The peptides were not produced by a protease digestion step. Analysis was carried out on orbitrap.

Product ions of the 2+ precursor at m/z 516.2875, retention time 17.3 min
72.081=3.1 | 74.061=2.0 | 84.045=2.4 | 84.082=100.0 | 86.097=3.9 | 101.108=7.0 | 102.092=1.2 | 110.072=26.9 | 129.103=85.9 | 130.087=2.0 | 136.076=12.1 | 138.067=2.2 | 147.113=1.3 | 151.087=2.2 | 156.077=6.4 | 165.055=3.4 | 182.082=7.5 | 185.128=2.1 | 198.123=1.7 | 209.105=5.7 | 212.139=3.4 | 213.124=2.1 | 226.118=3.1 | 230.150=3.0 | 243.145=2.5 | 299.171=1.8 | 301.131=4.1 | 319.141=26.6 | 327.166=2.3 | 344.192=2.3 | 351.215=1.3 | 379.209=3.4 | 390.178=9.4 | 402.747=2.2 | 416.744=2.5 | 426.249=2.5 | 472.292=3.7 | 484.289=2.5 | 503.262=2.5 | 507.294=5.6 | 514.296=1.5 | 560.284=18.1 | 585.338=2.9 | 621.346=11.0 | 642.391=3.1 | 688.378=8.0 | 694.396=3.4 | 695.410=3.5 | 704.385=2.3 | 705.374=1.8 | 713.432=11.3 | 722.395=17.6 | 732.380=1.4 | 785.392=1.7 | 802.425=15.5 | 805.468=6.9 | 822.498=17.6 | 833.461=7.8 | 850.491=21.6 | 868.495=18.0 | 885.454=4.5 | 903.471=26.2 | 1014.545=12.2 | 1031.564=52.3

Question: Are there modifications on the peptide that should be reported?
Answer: No, none.

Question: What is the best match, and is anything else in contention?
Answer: KTNKGLAHY
Est. probability: 99%

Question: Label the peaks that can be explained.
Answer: immonium K-NH3 at 84.082, p at 1031.564, immonium H at 110.072, y2 at 319.141, y8 at 903.471, b8 at 850.491, y5 at 560.284, a8 at 822.498, y7 at 802.425, immonium Y at 136.076, b7 at 713.432, y3 at 390.178, y6 at 688.378, b8-NH3 at 833.461, y1 at 182.082, a1 at 101.108, y8-H2O at 885.454, y2-H2O at 301.131, immonium L/I at 86.097, b4 at 472.292, b2-H2O at 212.139, int. GLAH at 379.209, b6 at 642.391, b2 at 230.150, b8-H2O^2 at 416.744, y4 at 503.262, b3-NH3 at 327.166, b3 at 344.192, b2-NH3 at 213.124, immonium T at 74.061, y7-NH3 at 785.392

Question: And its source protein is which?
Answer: Transcription elongation factor A protein-like 4 (TCEAL4, Q96EI5), residues 129 to 137.

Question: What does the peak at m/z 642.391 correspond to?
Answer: m/z 642.391 is b6: the first 6 residues (KTNKGL), charge 1+.

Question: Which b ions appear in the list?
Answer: b2, b3, b4, b6, b7 and b8.